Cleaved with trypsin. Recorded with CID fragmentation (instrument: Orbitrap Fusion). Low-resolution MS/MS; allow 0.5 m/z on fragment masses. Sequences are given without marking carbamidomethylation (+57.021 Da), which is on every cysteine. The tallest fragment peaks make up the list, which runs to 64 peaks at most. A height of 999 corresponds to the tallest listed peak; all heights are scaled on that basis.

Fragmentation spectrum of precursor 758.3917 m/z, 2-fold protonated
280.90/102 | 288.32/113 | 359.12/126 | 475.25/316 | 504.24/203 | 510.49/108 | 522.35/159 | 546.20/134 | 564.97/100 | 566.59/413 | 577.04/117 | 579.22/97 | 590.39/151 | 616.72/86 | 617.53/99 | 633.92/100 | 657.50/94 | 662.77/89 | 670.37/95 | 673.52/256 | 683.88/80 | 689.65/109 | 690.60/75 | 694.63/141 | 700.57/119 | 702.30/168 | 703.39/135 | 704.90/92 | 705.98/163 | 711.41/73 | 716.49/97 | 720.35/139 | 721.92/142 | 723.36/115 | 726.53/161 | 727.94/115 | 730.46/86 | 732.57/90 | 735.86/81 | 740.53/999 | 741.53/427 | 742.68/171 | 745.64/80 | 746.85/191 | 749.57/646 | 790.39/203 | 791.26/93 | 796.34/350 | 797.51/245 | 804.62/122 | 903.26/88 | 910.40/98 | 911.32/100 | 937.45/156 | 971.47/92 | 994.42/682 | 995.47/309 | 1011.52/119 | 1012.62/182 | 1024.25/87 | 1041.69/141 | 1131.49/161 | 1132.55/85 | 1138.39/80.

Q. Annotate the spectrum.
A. [(475.25, "y4"), (504.24, "b5-H2O"), (522.35, "b5"), (566.59, "y10++"), (579.22, "b6"), (590.39, "y5"), (673.52, "y12++"), (726.53, "b7"), (749.57, "precursor-H2O++"), (790.39, "y7"), (791.26, "y7 isotope"), (937.45, "y8"), (994.42, "y9"), (995.47, "y9 isotope"), (1041.69, "b10"), (1131.49, "y10"), (1132.55, "y10 isotope")]

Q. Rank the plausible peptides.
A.
#1 GLLTHGFTVDENGR [very strong]

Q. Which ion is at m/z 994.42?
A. You are looking at y9 at m/z 994.42, which corresponds to the last 9 residues (GFTVDENGR), charge 1+.

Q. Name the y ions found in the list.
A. y4, y5, y7, y8, y9, y10 and y12.